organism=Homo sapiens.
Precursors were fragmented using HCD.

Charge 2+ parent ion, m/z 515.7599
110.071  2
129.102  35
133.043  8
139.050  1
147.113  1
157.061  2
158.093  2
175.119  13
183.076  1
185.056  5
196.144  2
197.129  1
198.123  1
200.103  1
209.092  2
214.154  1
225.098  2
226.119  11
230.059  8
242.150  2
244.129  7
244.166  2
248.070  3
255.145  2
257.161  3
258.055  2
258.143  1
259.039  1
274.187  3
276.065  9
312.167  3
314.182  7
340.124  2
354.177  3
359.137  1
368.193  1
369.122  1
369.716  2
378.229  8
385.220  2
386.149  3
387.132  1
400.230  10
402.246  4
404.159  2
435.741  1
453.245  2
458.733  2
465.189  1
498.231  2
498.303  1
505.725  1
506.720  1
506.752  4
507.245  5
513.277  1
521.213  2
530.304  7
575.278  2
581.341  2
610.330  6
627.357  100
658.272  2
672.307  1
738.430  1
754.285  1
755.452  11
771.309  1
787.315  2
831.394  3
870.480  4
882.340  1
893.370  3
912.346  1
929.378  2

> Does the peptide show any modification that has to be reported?
Reportable modification: yes; carbamidomethylation on C1.

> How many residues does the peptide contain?
A total of 8 residues.

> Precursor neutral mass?
1029.505 Da, found by subtracting 1.00728 from the m/z and multiplying the difference by 2.

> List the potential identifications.
#1 C(+57.02)DKPQQVR - 99%

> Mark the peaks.
a1	133.043
y1-NH3	158.093
y1	175.119
int. PQ-CO	198.123
int. PQ	226.119
int. DK	244.129
a2	248.070
y2-NH3	257.161
b2-H2O	258.055
y2	274.187
b2	276.065
y5++	314.182
int. PQQ	354.177
y6-NH3++	369.716
y6++	378.229
y3-NH3	385.220
b3-H2O	386.149
b3-NH3	387.132
y3	402.246
b3	404.159
y7++	435.741
int. PQQV	453.245
precursor-H2O++	506.752
precursor-NH3++	507.245
y4-NH3	513.277
y4	530.304
y5-NH3	610.330
y5	627.357
y6-NH3	738.430
y6	755.452
y7	870.480

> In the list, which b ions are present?
b2 and b3.